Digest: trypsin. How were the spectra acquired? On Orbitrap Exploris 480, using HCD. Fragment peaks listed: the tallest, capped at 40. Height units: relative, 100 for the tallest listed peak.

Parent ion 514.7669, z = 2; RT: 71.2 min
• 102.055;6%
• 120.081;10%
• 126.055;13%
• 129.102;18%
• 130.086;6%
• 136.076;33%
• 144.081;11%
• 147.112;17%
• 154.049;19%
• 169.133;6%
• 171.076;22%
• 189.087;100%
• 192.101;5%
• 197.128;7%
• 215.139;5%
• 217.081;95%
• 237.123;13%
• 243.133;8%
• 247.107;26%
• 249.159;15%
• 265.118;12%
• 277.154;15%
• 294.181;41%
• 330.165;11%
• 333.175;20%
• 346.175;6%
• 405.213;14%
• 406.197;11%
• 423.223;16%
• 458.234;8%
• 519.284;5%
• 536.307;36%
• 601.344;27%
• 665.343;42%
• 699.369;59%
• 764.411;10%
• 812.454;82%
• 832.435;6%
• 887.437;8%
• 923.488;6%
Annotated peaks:
* 147.112 = y1 +K
* 294.181 = y2 +F
* 423.223 = y3 +E
* 536.307 = y4 +L
* 699.369 = y5 +Y
* 812.454 = y6 +L
* 217.081 = b2 +SE
* 330.165 = b3 +L
* 129.102 = y1-H2O
* 130.086 = y1-NH3
* 277.154 = y2-NH3
* 405.213 = y3-H2O
* 406.197 = y3-NH3
* 519.284 = y4-NH3
* 923.488 = y7-H2O
* 189.087 = a2
* 215.139 = int. EL-CO
* 243.133 = int. EL
* 102.055 = imm. E
* 120.081 = imm. F
* 136.076 = imm. Y
Peptide call: SELYLEFK
Conf.: 99%
PTMs: none
Calculated monoisotopic mass: 1027.5226 Da
Cleavages seen: 6 of 7
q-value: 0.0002
Measured neutral mass: 1027.519 Da
Order not fixed by the main ion series: S1-E2